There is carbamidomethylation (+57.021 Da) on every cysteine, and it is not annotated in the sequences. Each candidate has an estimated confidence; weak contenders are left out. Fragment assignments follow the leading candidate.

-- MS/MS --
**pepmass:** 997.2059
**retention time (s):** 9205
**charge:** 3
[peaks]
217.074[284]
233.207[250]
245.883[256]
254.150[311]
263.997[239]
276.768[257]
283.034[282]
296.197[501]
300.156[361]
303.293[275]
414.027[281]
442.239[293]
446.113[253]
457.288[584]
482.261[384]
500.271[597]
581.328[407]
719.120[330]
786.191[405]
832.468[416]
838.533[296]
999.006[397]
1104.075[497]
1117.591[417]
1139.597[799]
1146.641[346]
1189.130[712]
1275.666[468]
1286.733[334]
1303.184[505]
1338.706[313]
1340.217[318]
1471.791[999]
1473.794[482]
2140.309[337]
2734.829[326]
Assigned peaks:
PVG internal: 254.150
b_3-H2O: 296.197
LAD internal: 300.156
y_4: 457.288
b_5-H2O: 482.261
b_5: 500.271
y_7: 832.468
y_20++: 1104.075
y_10: 1117.591
y_21++: 1139.597
b_11: 1146.641
y_22++: 1189.130
y_12: 1275.666
y_24++: 1303.184
y_25++: 1338.706
y_14: 1471.791
Best candidate: ISLADLVAIVEIMQPVGTGLDVFEGRPK + a sodium ion in place of a proton (+21.982 Da) (site open)
Match confidence: 40%
Precursor neutral mass: 2988.596 Da

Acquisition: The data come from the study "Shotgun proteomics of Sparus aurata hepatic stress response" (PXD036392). Species sampled: Sparus aurata. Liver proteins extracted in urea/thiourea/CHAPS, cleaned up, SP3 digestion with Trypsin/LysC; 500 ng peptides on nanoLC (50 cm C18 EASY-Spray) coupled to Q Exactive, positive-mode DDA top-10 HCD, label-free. Proteins were cut into peptides with trypsin. For these measurements the instrument was Q Exactive.